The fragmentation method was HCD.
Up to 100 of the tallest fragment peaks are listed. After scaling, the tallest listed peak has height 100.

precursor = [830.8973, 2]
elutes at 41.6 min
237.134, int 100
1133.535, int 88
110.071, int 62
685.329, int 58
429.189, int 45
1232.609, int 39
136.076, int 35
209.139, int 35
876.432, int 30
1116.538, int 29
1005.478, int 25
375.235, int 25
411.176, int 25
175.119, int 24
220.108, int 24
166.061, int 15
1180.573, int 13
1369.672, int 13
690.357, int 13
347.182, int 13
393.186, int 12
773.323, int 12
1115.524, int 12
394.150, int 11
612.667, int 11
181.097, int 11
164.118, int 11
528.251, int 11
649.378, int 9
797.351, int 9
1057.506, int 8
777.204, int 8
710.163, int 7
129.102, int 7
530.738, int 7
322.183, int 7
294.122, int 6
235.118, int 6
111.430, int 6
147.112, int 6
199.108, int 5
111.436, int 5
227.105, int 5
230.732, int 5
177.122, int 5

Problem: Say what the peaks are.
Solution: 110.071 imm. H; 136.076 imm. Y; 175.119 y1; 209.139 internal HV-28; 237.134 internal HV; 375.235 y3; 393.186 b6^2; 411.176 b3-18; 429.189 b3; 528.251 b4; 685.329 y10^2; 690.357 y5; 876.432 y6; 1005.478 y7; 1115.524 y8-18; 1133.535 y8; 1232.609 y9; 1369.672 y10

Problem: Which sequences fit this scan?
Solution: YQHVQEWWELSR (confident, 99%)